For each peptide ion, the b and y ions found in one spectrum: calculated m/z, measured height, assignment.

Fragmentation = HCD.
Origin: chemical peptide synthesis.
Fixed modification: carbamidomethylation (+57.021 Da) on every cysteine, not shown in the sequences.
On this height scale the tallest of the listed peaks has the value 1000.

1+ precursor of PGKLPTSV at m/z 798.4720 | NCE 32
1) 155.081 20 (b2)
2) 205.118 50 (y2)
3) 283.176 460 (b3)
4) 306.166 40 (y3)
5) 396.261 1000 (b4)
6) 403.219 550 (y4)
7) 493.313 30 (b5)
8) 516.303 150 (y5)
9) 594.361 40 (b6)
10) 644.398 40 (y6)
11) 681.393 60 (b7)
12) 701.419 20 (y7)

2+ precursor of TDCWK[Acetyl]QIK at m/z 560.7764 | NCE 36
1) 147.113 490 (y1)
2) 217.082 380 (b2)
3) 260.197 260 (y2)
4) 372.724 20 (y5++)
5) 377.113 220 (b3)
6) 388.255 310 (y3)
7) 452.739 130 (y6++)
8) 558.361 1000 (y4)
9) 563.192 30 (b4)
10) 733.297 30 (b5)
11) 744.440 620 (y5)
12) 904.471 420 (y6)
13) 1019.498 140 (y7)

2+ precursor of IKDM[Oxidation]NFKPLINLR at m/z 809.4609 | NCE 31
1) 175.119 124 (y1)
2) 242.186 56 (b2)
3) 288.203 34 (y2)
4) 357.213 79 (b3)
5) 402.246 112 (y3)
6) 504.249 22 (b4)
7) 515.330 45 (y4)
8) 557.840 11 (y9++)
9) 618.292 34 (b5)
10) 628.414 22 (y5)
11) 631.358 146 (y10++)
12) 688.871 281 (y11++)
13) 725.467 1000 (y6)
14) 752.919 135 (y12++)
15) 765.360 67 (b6)
16) 853.562 292 (y7)
17) 893.455 90 (b7)
18) 1000.630 169 (y8)
19) 1114.673 124 (y9)
20) 1216.676 22 (b10)
21) 1261.708 22 (y10)
22) 1376.735 45 (y11)

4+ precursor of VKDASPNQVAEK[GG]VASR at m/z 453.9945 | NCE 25
1) 167.098 10 (y3++)
2) 175.119 90 (y1)
3) 216.632 10 (y4++)
4) 228.171 80 (b2)
5) 251.137 70 (b5++)
6) 262.151 300 (y2)
7) 299.663 120 (b6++)
8) 333.188 1000 (y3)
9) 337.701 220 (y5++)
10) 343.198 40 (b3)
11) 356.685 210 (b7++)
12) 402.222 130 (y6++)
13) 414.235 90 (b4)
14) 420.714 280 (b8++)
15) 432.257 630 (y4)
16) 437.741 950 (y7++)
17) 438.237 650 (y11+++)
18) 461.241 30 (b12+++)
19) 467.248 40 (y12+++)
20) 470.248 90 (b9++)
21) 487.275 440 (y8++)
22) 501.267 470 (b5)
23) 505.767 20 (b10++)
24) 551.304 110 (y9++)
25) 570.288 40 (b11++)
26) 571.967 60 (y15+++)
27) 598.320 70 (b6)
28) 608.326 110 (y10++)
29) 656.852 200 (y11++)
30) 674.394 210 (y5)
31) 691.357 50 (b12++)
32) 700.368 20 (y12++)
33) 712.362 190 (b7)
34) 803.437 130 (y6)
35) 840.421 240 (b8)
36) 874.474 220 (y7)
37) 939.489 30 (b9)
38) 973.543 50 (y8)

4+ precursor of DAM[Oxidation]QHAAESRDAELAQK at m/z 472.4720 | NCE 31
1) 147.113 340 (y1)
2) 187.071 270 (b2)
3) 275.171 120 (y2)
4) 300.116 30 (b5++)
5) 334.107 20 (b3)
6) 346.208 160 (y3)
7) 430.221 170 (y12+++)
8) 459.293 170 (y4)
9) 475.908 280 (y13+++)
10) 509.270 580 (y9++)
11) 518.594 90 (y14+++)
12) 567.606 1000 (y15+++)
13) 573.791 290 (y10++)
14) 591.285 220 (y16+++)
15) 609.310 430 (y11++)
16) 644.828 640 (y12++)
17) 659.372 30 (y6)
18) 713.358 420 (y13++)
19) 714.794 230 (b13++)
20) 771.336 90 (b14++)
21) 774.399 20 (y7)
22) 777.387 70 (y14++)

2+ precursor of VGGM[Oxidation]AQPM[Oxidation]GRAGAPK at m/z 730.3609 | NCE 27
1) 244.166 630 (y2)
2) 315.203 40 (y3)
3) 361.154 100 (b4)
4) 372.224 30 (y4)
5) 432.191 100 (b5)
6) 560.250 300 (b6)
7) 608.782 130 (b13++)
8) 623.805 50 (y12++)
9) 652.316 50 (y13++)
10) 680.827 150 (y14++)
11) 900.472 1000 (y9)
12) 1017.460 30 (b10)
13) 1028.531 100 (y10)
14) 1088.498 40 (b11)
15) 1099.568 110 (y11)
16) 1216.556 460 (b13)

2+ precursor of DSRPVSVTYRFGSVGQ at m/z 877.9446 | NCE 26
1) 147.076 30 (y1)
2) 204.098 10 (y2)
3) 359.167 80 (b3)
4) 581.304 20 (b10++)
5) 698.865 20 (y13++)
6) 741.389 10 (b7)
7) 776.915 20 (y14++)
8) 804.910 50 (b15++)
9) 820.431 1000 (y15++)
10) 1014.500 20 (y9)
11) 1200.601 20 (y11)
12) 1396.722 30 (y13)